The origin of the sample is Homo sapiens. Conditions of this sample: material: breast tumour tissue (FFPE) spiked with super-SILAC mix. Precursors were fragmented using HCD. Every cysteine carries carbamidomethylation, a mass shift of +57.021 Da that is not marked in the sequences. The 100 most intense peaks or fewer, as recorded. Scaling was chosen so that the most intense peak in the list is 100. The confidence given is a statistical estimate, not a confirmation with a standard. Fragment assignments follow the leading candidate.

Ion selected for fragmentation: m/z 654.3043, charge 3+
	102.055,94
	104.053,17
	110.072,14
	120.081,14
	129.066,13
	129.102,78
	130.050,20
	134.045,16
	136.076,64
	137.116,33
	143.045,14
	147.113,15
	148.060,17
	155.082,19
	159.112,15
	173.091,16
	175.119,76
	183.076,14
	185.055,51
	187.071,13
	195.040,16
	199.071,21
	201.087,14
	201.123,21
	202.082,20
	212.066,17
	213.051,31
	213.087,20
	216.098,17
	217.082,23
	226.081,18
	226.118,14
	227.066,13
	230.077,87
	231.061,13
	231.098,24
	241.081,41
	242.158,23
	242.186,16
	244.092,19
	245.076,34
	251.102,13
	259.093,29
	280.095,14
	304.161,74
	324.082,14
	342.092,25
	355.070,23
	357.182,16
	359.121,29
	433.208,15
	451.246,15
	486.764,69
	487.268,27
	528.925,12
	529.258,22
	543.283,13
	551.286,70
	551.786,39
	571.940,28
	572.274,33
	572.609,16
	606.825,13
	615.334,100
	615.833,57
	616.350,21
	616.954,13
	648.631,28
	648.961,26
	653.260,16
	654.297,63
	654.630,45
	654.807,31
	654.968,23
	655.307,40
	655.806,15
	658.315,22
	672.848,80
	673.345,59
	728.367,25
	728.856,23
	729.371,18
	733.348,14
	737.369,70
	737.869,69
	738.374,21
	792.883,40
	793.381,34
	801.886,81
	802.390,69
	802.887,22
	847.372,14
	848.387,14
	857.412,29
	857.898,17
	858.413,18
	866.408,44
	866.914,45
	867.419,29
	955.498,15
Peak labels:
mz,ion
175.119,y1 +R
304.161,y2 +E
433.208,y3 +E
451.246,y7(2+)
486.764,y8(2+) +A
551.286,y9(2+) +E
615.334,y10(2+) +K
672.848,y11(2+) +D
737.369,y12(2+) +E
801.886,y13(2+) +E
866.408,y14(2+) +E
230.077,b2 +DN
359.121,b3 +E
572.274,y4-NH3
955.498,y8-NH3
606.825,y10-NH3(2+)
728.367,y12-H2O(2+)
728.856,y12-NH3(2+)
792.883,y13-H2O(2+)
857.412,y14-H2O(2+)
857.898,y14-NH3(2+)
212.066,b2-H2O
213.051,b2-NH3
342.092,b3-NH3
202.082,a2
648.631,precursor-NH3(3+)
654.297,precursor(3+)
173.091,int EA-CO
183.076,int EA-H2O
201.087,int EA
216.098,int NE-CO
217.082,int ED-CO
226.081,int NE-H2O
227.066,int ED-H2O
231.098,int EE-CO
241.081,int EE-H2O
244.092,int NE
245.076,int ED
259.093,int EE
102.055,Imm-E
487.268,y8(2+) iso1
551.786,y9(2+) iso1
615.833,y10(2+) iso1
648.961,precursor-NH3(3+) iso1
654.630,precursor(3+) iso1
654.968,precursor(3+) iso2
655.307,precursor(3+) iso3
673.345,y11(2+) iso1
737.869,y12(2+) iso1
738.374,y12(2+) iso2
793.381,y13-H2O(2+) iso1
802.390,y13(2+) iso1
802.887,y13(2+) iso2
866.914,y14(2+) iso1
867.419,y14(2+) iso2
Best candidate: DNEEEDKEAAQLREER (0.99)
Monoisotopic mass: 1959.8770 Da
Error: +7.2 ppm
Intensity explained: 70%
Protein match: Elongation factor 1-delta (EEF1D, P29692)
Location: 163-178
Protein's organism: Homo sapiens
Precursor neutral mass: 1959.891 Da